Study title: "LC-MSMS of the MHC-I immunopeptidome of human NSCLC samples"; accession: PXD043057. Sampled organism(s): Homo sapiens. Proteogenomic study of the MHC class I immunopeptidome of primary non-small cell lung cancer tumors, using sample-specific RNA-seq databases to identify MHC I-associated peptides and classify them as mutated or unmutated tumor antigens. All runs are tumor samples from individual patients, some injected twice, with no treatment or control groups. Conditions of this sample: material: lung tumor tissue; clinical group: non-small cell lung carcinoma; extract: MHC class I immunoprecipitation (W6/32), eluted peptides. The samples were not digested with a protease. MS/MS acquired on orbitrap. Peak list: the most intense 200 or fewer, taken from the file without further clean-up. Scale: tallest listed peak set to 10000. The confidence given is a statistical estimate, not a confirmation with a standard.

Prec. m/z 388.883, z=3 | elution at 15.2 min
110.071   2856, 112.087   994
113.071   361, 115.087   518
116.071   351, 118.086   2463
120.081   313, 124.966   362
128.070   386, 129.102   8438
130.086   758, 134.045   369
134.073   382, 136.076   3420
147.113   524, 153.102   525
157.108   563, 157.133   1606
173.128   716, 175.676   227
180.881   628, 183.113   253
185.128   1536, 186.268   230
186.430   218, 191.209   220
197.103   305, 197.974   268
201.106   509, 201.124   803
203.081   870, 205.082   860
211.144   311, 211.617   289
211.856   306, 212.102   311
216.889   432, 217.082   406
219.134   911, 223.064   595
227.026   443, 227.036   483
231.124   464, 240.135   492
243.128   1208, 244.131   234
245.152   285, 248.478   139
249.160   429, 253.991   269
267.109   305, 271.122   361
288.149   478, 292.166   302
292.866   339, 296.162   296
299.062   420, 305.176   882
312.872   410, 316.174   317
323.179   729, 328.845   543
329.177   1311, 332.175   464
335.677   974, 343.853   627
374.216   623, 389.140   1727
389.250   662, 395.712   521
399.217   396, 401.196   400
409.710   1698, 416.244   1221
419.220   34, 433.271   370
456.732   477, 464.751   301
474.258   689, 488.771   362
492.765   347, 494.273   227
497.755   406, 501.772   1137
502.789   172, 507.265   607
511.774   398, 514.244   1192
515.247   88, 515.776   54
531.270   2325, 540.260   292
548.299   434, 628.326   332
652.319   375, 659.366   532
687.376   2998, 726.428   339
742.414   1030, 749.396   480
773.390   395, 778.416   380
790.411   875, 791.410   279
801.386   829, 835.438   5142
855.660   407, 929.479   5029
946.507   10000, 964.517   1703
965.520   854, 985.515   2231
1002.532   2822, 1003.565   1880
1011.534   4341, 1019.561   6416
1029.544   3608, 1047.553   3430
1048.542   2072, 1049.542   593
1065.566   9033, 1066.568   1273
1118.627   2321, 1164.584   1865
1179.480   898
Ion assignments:
118.09 y1
219.13 y2
749.40 y6
288.15 b2
416.24 b3
531.27 b4
687.38 b5
409.71 b6^2+
946.51 b7
1047.55 b8
201.12 y2-H2O
231.12 y4-NH3^2+
271.12 b2-NH3
399.22 b3-NH3
514.24 b4-NH3
335.68 b5-NH3^2+
801.39 b6-NH3
401.20 b6-NH3^2+
929.48 b7-NH3
464.75 b7-H2O^2+
1029.54 b8-H2O
1019.56 a8
112.09 Imm-R-NH3
515.25 b4-NH3 M+1
Top candidate: RMKDRMKTV, probability 0.99
Modified residues: none | Monoisotopic mass: 1163.6267 Da | Share of listed intensity explained: 34% | Taxon: Homo sapiens